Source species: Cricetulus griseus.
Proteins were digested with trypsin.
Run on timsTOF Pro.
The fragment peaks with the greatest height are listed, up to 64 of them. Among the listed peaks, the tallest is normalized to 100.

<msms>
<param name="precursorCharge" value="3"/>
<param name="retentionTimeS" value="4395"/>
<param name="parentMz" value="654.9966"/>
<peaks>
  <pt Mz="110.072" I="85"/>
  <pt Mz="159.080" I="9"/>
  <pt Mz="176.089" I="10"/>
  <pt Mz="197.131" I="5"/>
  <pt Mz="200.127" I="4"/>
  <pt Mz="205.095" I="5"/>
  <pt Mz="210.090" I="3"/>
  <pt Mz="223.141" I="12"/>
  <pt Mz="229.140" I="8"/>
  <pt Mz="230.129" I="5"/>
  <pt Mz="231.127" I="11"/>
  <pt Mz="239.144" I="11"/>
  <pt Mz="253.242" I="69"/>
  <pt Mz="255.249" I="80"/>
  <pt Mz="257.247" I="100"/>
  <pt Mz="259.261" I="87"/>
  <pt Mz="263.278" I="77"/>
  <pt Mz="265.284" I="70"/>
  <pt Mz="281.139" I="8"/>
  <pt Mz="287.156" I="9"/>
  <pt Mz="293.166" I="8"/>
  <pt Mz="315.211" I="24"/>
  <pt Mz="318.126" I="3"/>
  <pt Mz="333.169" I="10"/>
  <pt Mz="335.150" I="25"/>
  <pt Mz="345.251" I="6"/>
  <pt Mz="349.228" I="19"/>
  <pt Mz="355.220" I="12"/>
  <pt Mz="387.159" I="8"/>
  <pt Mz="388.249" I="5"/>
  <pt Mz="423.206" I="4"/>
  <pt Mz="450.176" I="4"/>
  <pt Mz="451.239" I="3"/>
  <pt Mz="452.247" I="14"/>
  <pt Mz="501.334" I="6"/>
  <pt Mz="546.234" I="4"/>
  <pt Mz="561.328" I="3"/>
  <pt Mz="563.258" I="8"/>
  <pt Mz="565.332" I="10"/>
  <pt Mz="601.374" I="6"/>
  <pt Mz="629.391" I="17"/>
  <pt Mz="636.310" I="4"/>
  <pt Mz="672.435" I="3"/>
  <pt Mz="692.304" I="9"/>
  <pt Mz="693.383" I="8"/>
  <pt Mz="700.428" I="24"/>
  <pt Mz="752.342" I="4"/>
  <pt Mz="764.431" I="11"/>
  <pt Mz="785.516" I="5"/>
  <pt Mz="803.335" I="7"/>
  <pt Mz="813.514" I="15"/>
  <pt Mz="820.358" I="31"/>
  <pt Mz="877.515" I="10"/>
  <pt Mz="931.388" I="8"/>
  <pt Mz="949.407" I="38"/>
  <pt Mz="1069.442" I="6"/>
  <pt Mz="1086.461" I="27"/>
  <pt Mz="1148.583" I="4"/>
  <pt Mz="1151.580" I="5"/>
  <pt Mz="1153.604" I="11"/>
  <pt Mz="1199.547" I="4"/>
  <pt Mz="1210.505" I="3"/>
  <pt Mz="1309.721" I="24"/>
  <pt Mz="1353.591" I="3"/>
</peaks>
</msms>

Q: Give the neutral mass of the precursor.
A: It comes to 1961.968 Da, via (m/z − 1.00728) × 3.

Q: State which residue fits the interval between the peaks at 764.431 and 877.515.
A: The match is leucine or isoleucine (L/I): gap 113.084, residue mass 113.084.

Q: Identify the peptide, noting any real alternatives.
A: [TMTpro]-M[Oxidation]LQALHEQEIDC[Carbamidomethyl]R 0.99

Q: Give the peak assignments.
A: imm H (110.072); y2-NH3 (318.126); y2 (335.150); y3 (450.176); b1 (452.247); b2-CH4SO (501.334); y4-NH3 (546.234); y4 (563.258); b2 (565.332); b3-CH4SO (629.391); y5 (692.304); b3 (693.383); b4-CH4SO (700.428); b4 (764.431); y6-NH3 (803.335); b5-CH4SO (813.514); y6 (820.358); b5 (877.515); y7-H2O (931.388); y7 (949.407); y8-NH3 (1069.442); y8 (1086.461); y9 (1199.547)

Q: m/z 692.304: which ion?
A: The peak at m/z 692.304 is y5: the last 5 residues (EIDCR), charge 1+.